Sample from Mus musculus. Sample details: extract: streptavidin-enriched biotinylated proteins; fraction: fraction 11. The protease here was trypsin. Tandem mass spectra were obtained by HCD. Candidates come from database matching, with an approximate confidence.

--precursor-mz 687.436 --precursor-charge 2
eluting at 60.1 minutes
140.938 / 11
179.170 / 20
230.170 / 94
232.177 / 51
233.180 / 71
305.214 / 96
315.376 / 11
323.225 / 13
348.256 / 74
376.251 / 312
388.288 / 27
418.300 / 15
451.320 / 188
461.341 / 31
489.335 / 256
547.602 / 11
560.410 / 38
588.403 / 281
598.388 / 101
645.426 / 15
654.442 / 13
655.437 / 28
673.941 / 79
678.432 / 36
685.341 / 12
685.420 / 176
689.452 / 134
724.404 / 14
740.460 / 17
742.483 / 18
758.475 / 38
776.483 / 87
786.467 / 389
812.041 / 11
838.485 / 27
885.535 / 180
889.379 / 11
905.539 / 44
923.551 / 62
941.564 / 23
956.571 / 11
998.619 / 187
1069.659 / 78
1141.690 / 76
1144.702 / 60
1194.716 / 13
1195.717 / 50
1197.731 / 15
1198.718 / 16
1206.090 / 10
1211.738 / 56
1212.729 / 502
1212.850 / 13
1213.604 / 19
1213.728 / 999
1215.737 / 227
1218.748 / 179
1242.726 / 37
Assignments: 451.320 = y1, 598.388 = y2, 685.420 = y3, 786.467 = y4, 885.535 = y5, 998.619 = y6, 376.251 = b1, 489.335 = b2, 588.403 = b3, 689.452 = b4, 776.483 = b5, 923.551 = b6, 758.475 = b5-H2O, 905.539 = b6-H2O, 348.256 = a1, 461.341 = a2, 560.410 = a3, 678.432 = precursor-H2O^2, 305.214 = cleaved tag
Peptide call: (tmtpro)-ALVTSFK(tmtpro)
Confidence: almost certain
Mods: a TMTpro tag on the N-terminus and a TMTpro tag on K7
Monoisotopic mass: 1372.8575 Da
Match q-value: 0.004
Taxon: Mus musculus
Stretches of unproven order: none